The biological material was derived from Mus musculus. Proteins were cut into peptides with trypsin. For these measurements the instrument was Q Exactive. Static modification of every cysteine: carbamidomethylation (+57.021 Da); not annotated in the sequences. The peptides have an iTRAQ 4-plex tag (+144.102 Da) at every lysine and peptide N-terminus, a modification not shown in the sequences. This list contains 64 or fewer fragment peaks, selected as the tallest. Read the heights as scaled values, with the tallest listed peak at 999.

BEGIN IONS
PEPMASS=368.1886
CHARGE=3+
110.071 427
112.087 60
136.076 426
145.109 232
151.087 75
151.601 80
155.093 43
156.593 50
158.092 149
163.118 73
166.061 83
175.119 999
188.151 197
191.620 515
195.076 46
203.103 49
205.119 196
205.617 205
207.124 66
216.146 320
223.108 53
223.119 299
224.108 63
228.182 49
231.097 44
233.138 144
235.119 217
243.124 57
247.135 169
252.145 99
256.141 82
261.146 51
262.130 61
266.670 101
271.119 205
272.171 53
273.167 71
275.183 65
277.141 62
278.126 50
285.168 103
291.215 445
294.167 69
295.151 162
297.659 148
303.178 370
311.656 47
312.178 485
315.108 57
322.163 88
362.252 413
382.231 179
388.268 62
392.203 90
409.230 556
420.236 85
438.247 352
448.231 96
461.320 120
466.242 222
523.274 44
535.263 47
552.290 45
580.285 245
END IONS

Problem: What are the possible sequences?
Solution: ASYNNPHR
Certainty: 99%

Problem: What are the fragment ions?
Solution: H immonium 110.071; R-NH3 immonium 112.087; Y immonium 136.076; cleaved tag 145.109; y2(2+) 156.593; y1-NH3 158.092; y1 175.119; a1 188.151; y3(2+) 205.119; internal-PH-CO 207.124; b1 216.146; internal-PH 235.119; a2 275.183; b2-H2O 285.168; y2-H2O 294.167; y2-NH3 295.151; b2 303.178; y2 312.178; y3-NH3 392.203; y3 409.230; a3 438.247; b3-H2O 448.231; b3 466.242; y4 523.274; a4 552.290; b4 580.285